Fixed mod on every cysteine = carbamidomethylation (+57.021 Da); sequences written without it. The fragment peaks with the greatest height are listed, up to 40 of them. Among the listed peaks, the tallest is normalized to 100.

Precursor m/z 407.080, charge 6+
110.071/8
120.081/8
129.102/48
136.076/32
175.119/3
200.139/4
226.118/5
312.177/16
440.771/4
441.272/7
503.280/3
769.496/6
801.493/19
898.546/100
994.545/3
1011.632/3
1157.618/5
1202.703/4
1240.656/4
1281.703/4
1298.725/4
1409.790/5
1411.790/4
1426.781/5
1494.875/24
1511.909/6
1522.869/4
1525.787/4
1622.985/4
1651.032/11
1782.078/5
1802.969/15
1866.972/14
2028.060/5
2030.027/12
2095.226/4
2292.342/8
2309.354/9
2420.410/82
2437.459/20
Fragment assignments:
801.493	y7
898.546	y8 +P
1011.632	y9 +I
1651.032	y15
1782.078	y16 +M
2309.354	y21
1298.725	b12
440.771	y8-18(2+)
226.118	b2-17
1281.703	b12-17
1409.790	b13-17
1522.869	b14-17
Candidate sequences: {"KNVKDAMAKIQAKIPGLKRKAE": 0.90}
Elemental formula: C107H193N33O29S
Monoisotopic mass: 2436.4363 Da
Protein: Reticulon-4 (RTN4, Q9NQC3)
Taxon: Homo sapiens
Observed mass: 2436.436 Da
Residues the ladder does not order: N2-A6, A8-A12, G16-E22

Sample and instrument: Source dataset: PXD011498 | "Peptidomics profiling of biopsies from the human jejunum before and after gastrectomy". This one is from Homo sapiens. Sample details: material: jejunum biopsy tissue; extract: peptides, guanidine HCl homogenate, acetonitrile precipitation, HLB solid phase extraction, reduced and alkylated. Protease: none. Measurements were performed with Q Exactive as the instrument.